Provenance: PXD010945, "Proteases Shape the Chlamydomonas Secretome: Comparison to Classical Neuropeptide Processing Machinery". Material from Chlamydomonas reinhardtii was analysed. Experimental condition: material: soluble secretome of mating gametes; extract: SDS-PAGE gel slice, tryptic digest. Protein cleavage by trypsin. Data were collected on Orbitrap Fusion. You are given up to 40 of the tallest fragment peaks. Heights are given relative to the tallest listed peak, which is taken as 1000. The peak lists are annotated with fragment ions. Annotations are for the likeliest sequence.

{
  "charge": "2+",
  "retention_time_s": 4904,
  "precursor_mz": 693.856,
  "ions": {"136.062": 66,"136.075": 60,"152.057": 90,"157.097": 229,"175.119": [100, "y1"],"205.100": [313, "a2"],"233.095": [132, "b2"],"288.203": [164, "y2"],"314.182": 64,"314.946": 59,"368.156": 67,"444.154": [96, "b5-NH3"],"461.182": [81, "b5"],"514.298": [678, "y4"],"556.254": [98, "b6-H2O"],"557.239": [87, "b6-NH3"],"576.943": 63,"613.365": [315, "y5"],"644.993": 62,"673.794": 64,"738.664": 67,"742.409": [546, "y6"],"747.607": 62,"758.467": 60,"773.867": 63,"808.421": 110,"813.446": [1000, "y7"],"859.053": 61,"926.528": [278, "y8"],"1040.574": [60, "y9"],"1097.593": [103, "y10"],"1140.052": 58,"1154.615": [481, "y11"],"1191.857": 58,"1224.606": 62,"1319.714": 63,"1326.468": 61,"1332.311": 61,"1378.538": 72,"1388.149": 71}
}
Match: TMGGNLAEVPELR - confident
Mods: none; Monoisotopic mass: 1385.6973 Da; Neutral mass: 1385.697 Da